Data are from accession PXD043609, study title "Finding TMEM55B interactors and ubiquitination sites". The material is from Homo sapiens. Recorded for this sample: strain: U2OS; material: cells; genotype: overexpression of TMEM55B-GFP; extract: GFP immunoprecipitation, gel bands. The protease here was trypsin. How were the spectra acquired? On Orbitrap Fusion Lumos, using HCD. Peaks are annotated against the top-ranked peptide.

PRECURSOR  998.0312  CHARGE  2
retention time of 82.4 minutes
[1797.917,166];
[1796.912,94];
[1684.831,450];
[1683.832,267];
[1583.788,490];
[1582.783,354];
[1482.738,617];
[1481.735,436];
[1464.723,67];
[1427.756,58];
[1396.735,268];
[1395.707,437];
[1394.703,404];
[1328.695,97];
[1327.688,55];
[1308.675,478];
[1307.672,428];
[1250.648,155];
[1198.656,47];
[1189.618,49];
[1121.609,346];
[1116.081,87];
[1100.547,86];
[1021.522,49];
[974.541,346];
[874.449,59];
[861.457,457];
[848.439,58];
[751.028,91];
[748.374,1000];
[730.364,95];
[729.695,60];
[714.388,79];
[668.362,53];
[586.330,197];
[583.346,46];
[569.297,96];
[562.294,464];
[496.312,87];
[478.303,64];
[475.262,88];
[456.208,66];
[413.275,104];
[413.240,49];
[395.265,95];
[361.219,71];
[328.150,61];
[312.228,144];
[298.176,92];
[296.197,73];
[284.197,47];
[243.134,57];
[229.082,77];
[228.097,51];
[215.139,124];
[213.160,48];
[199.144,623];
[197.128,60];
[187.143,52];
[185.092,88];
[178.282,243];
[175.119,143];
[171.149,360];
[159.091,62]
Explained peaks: 175.12 y1 +R, 361.22 y3 +SV, 475.26 y4 +N, 562.29 y5 +S, 748.37 y6 +W, 861.46 y7 +I, 974.54 y8 +L, 1121.61 y9 +F, 1250.65 y10 +E, 1307.67 y11 +G, 1394.70 y12 +S, 1481.74 y13 +S, 1582.78 y14 +T, 1683.83 y15 +T, 1796.91 y16 +L, 199.14 b2 +VV, 312.23 b3 +L, 413.28 b4 +T, 874.45 b9, 1021.52 b10 +F, 730.36 y6-H2O, 1464.72 y13-NH3, 395.27 b4-H2O, 496.31 b5-H2O, 583.35 b6-H2O, 171.15 a2, 187.14 LT-CO internal, 197.13 LT-H2O internal, 213.16 VL internal, 215.14 LT internal, 159.09 imm(W), 1308.68 y11 M+1, 1395.71 y12 M+1, 1482.74 y13 M+1, 1583.79 y14 M+1, 1684.83 y15 M+1, 1797.92 y16 M+1
Likeliest peptide: VVLTTSSGEFLIWSNSVR (confidence 99%)
PTMs: none
Chemical formula: C90H143N23O28
Theoretical neutral mass: 1994.0473 Da
Species: Homo sapiens
Residues the ladder does not order: S16-V17